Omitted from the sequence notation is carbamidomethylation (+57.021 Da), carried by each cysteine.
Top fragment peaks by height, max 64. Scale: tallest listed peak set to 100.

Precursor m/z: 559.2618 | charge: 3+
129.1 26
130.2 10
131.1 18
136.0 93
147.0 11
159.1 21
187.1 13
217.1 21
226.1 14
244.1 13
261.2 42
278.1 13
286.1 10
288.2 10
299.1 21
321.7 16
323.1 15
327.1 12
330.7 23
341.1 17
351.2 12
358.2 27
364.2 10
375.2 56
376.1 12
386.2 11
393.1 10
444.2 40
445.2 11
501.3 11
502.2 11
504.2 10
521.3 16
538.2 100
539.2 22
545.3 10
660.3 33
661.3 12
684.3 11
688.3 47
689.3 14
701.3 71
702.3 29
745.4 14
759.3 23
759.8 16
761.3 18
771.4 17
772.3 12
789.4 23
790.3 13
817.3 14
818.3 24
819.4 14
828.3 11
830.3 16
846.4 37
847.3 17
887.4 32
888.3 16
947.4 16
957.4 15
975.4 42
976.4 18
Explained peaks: 147.0 -> y_1+ +K, 261.2 -> y_2+ +N, 375.2 -> y_3+ +N, 538.2 -> y_4+ +Y, 701.3 -> y_5+ +Y, 351.2 -> y_5++, 830.3 -> y_6+ +E, 887.4 -> y_7+ +G, 759.3 -> y_12++, 159.1 -> b_2+ +GT, 288.2 -> b_3+ +E, 688.3 -> b_6+ +RPF, 789.4 -> b_7+ +T, 846.4 -> b_8+ +G, 975.4 -> b_9+ +E, 129.1 -> y_1-H2O+, 244.1 -> y_2-NH3+, 358.2 -> y_3-NH3+, 684.3 -> y_5-NH3+, 771.4 -> b_7-H2O+, 386.2 -> b_7-H2O++, 828.3 -> b_8-H2O+, 660.3 -> a_6+, 131.1 -> a_2+ or y_2++, 444.2 -> b_4+ or y_7++, 136.0 -> Imm-Y, 376.1 -> y_3+ isotope, 539.2 -> y_4+ isotope, 689.3 -> b_6+ isotope, 702.3 -> y_5+ isotope, 790.3 -> b_7+ isotope, 847.3 -> b_8+ isotope, 888.3 -> y_7+ isotope, 976.4 -> b_9+ isotope
Best hit: GTERPFTGEYYNNK
Conf.: near certain, 99%
Could also be: none in contention
Formula: C74H106N20O25
Monoisotopic mass: 1674.7638 Da
Mass error: -0.1 ppm
Observed mass: 1674.764 Da

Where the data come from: This one is from Trichodesmium erythraeum IMS101. Conditions of this sample: strain: IMS101. Digestion enzyme: trypsin. Spectra were acquired on Orbitrap Fusion. Fragments were measured at unit resolution, so match them within 0.5 m/z.